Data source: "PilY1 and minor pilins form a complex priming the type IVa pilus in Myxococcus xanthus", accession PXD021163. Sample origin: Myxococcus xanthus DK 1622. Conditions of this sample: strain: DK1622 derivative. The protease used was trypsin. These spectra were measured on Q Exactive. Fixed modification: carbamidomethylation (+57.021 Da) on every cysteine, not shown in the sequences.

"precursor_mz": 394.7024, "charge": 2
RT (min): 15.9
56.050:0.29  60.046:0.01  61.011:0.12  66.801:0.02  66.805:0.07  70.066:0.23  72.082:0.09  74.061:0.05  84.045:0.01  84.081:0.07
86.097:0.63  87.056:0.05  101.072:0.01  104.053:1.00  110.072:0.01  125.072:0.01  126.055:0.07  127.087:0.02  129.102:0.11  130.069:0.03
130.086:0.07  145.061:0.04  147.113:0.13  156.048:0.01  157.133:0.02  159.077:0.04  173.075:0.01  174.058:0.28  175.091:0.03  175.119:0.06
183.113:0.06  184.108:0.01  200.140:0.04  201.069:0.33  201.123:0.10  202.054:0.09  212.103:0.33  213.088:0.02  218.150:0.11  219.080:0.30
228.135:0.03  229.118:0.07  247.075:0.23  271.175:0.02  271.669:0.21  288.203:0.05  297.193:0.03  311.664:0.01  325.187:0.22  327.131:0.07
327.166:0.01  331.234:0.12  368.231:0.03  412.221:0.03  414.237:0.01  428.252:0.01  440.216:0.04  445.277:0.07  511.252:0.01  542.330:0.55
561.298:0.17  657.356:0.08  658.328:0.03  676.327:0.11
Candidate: MDPNIAK, 0.99
Elemental formula: C33H57N9O11S | Calculated monoisotopic mass: 787.3898 Da | Explained intensity: 67% | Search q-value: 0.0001 | Source protein: TIGR02265 family protein (MXAN_7352, Q1CVW3) | Residues: 4-10 | Protein's organism: Myxococcus xanthus | Precursor neutral mass: 787.390 Da
Assigned peaks:
70.066	immonium P
84.081	immonium K-NH3
86.097	immonium L/I
87.056	immonium N
104.053	immonium M
129.102	y1-H2O
130.086	y1-NH3
147.113	y1
184.108	internal PN-CO
200.140	y2-H2O
201.123	y2-NH3
212.103	internal PN
213.088	internal DP
218.150	y2
219.080	a2
228.135	internal NI
247.075	b2
271.669	y5^2
325.187	internal PNI
327.131	internal DPN
331.234	y3
428.252	y4-NH3
440.216	internal DPNI
445.277	y4
542.330	y5
657.356	y6